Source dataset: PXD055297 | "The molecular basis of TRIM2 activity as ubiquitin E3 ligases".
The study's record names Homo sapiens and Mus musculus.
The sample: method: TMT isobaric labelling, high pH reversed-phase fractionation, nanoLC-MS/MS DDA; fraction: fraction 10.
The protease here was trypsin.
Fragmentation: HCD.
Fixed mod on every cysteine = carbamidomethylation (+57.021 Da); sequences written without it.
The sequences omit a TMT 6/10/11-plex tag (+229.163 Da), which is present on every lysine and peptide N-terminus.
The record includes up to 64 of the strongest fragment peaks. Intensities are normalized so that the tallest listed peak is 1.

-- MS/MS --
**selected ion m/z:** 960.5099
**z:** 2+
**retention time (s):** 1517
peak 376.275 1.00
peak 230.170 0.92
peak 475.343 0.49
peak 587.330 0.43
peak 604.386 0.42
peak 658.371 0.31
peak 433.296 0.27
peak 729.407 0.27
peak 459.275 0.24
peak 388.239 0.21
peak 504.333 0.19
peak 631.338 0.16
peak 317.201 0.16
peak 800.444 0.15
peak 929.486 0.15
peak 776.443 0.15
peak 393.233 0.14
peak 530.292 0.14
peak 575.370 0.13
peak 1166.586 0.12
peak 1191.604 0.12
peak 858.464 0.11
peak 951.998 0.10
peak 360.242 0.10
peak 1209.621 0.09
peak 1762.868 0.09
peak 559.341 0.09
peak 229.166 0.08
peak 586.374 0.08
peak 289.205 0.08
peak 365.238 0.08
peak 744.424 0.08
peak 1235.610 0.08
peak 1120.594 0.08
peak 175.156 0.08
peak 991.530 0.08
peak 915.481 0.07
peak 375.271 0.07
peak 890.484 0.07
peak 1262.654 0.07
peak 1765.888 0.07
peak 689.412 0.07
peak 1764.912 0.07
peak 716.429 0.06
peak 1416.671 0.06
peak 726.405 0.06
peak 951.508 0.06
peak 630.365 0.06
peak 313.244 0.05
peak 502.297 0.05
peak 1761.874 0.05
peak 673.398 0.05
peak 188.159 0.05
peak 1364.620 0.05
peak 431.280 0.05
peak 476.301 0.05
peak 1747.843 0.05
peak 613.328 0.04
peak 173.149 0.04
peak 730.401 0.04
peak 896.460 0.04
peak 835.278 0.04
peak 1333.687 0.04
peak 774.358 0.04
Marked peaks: 376.28 y1 +K, 433.30 y2 +G, 504.33 y3 +A, 575.37 y4 +A, 689.41 y5 +N, 776.44 y6 +S, 890.48 y7 +N, 991.53 y8 +T, 1191.60 y10 +AQ(deam), 1262.65 y11 +A, 1333.69 y12 +A, 317.20 b1 +S, 388.24 b2 +A, 459.28 b3 +A, 587.33 b4 +Q, 658.37 b5 +A, 729.41 b6 +A, 800.44 b7 +A, 929.49 b8 +Q(deam), 289.21 a1, 360.24 a2, 431.28 a3, 559.34 a4, 951.51 prec-H2O^2+, 952.00 prec-NH3^2+, 230.17 cleaved tag
Interpretation: SAAQAAAQ(deam)TNSNAAGK (0.99)
Mods: deamidation on Q8 | Formula: C73[13C]8H136N22[15N]2O29 | Calculated monoisotopic mass: 1919.0114 Da | Precursor mass error: -3.2 ppm | Intensity explained: 61% | Order taken from the database: none